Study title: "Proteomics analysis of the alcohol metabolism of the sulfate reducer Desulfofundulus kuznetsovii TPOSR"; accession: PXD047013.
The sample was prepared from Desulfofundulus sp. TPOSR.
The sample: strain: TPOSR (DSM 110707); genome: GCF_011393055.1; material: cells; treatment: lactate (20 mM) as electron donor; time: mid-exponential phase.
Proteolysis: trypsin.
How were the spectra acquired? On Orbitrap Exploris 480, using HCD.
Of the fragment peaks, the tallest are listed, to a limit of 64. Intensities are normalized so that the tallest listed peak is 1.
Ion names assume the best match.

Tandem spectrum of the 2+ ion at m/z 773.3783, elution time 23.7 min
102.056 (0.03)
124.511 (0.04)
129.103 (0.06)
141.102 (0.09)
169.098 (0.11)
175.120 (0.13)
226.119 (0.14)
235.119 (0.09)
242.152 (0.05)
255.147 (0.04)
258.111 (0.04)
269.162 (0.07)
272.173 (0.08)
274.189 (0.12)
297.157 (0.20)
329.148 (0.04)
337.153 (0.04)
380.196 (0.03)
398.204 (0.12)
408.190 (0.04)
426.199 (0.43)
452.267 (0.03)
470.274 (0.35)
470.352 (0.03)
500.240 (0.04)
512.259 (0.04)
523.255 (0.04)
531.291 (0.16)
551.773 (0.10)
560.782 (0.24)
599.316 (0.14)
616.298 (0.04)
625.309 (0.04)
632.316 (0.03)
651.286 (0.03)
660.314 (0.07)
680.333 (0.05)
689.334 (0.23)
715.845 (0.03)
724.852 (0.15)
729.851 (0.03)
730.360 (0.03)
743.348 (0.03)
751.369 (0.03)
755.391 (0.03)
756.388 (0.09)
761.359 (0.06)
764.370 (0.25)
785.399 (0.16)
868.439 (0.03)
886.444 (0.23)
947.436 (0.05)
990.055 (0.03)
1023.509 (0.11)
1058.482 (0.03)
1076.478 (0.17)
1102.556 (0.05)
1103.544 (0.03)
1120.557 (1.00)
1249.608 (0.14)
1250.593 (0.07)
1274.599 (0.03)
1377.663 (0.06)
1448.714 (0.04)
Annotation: 175.120 y1 +R, 272.173 y2 +P, 470.274 y4 +PT, 599.316 y5 +E, 785.399 y6 +W, 886.444 y7 +T, 1023.509 y8 +H, 512.259 y8(2+), 1120.557 y9 +P, 560.782 y9(2+), 1249.608 y10 +E, 625.309 y10(2+), 1377.663 y12 +GA, 689.334 y12(2+), 1448.714 y13 +A, 724.852 y13(2+), 169.098 b2 +PA, 226.119 b3 +G, 297.157 b4 +A, 426.199 b5 +E, 523.255 b6 +P, 660.314 b7 +H, 761.359 b8 +T, 947.436 b9 +W, 1076.478 b10 +E, 1274.599 b12 +PT, 255.147 y2-NH3, 452.267 y4-H2O, 868.439 y7-H2O, 1102.556 y9-H2O, 1103.544 y9-NH3, 551.773 y9-H2O(2+), 616.298 y10-H2O(2+), 680.333 y12-H2O(2+), 715.845 y13-H2O(2+), 408.190 b5-H2O, 743.348 b8-H2O, 1058.482 b10-H2O, 141.102 a2, 269.162 a4, 398.204 a5, 632.316 a7, 764.370 parent-H2O(2+), 235.119 PH internal, 258.111 GAE internal, 329.148 AGAE internal, 102.056 Imm-E
Matches:
- PAGAEPHTWEPTPR (secure, 99%)
PTMs: none
Intensity explained: 86%
Cleavages seen: 12 of 13
Source protein: Zinc transport system substrate-binding protein (SAMN02745219_02043, A0A1M6HM04)
Observed mass: 1544.742 Da
Peptide ends: one end was not made by the enzyme